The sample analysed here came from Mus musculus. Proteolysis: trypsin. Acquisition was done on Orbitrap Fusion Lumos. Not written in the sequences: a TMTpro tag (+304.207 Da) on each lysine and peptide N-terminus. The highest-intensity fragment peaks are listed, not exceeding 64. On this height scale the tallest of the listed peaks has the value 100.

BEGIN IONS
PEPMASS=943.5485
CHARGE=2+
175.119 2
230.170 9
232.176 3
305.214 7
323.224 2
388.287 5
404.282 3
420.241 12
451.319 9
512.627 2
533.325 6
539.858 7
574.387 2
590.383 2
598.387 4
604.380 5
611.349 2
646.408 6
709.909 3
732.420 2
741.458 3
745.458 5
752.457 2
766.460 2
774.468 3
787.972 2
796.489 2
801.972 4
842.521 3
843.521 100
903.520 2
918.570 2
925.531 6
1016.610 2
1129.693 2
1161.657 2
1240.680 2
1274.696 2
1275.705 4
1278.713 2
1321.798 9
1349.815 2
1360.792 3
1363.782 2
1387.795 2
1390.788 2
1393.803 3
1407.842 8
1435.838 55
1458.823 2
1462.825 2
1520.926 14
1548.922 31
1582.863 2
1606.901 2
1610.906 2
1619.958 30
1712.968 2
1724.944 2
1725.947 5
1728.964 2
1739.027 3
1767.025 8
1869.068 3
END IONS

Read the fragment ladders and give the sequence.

The precursor is at m/z 943.5485, its charge is 2+, and its neutral mass is 1885.082 Da.

From the N-terminus, the b series, with one proton (1.007) as its origin:
b1 420.241: +419.234 = D with the terminal +304.21
b2 533.325: +113.084 = L/I
b3 646.408: +113.083 = L/I
b 1321.798: +675.390 = a stretch of undetermined residues
b 1435.838: +114.040 = N
b 1548.922: +113.084 = L/I
b 1619.958: +71.036 = A
b 1767.025: +147.067 = F
Spacing between the final b ion and MH+ minus water: 101.05 = T

That gives DLL{675.390}NLAFT; these steps do not settle the rest. Read L as L or I.

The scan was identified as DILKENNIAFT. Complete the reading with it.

K[+304.2071]EN accounts for the 675.390 gap (calc. 675.388).
Total: 1885.081 Da calculated, 1885.082 Da from the precursor.

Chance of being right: 99%
Annotated peaks: y8+ = 1240.680, b1+ +D = 420.241, b2+ +I = 533.325, b3+ +L = 646.408, b5++ +KE = 604.380, b6+ +N = 1321.798, b7+ +N = 1435.838, b8+ +I = 1548.922, b9+ +A = 1619.958, b10+ +F = 1767.025, b7-NH3++ = 709.909, b9-NH3++ = 801.972, a7+ = 1407.842, a8+ = 1520.926, a10+ = 1739.027, whole tag = 305.214